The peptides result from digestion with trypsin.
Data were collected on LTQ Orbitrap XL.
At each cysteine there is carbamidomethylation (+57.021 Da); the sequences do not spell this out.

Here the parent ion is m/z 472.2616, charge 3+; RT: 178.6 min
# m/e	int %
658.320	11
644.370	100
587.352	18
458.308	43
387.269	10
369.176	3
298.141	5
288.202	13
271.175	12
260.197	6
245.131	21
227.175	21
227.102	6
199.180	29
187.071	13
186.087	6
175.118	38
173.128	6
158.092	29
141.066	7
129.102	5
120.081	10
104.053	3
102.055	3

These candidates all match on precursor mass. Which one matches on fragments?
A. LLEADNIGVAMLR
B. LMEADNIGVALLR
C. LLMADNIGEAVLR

Final answer: C, LLMADNIGEAVLR. Ion types: b and y; matched: 3 for A, 3 for B and 8 for C.

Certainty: 99%
Ion assignments:
- y6, 644.370
- y4, 458.308
- y1, 175.118
- y1-NH3, 158.092
- a2, 199.180
- b2, 227.175
- int(LM), 245.131
- y5, 587.352
- int(AD), 187.071
- y2, 288.202
- y2-NH3, 271.175
- b6, 658.320
- y3, 387.269
- Imm-E, 102.055
- Imm-M, 104.053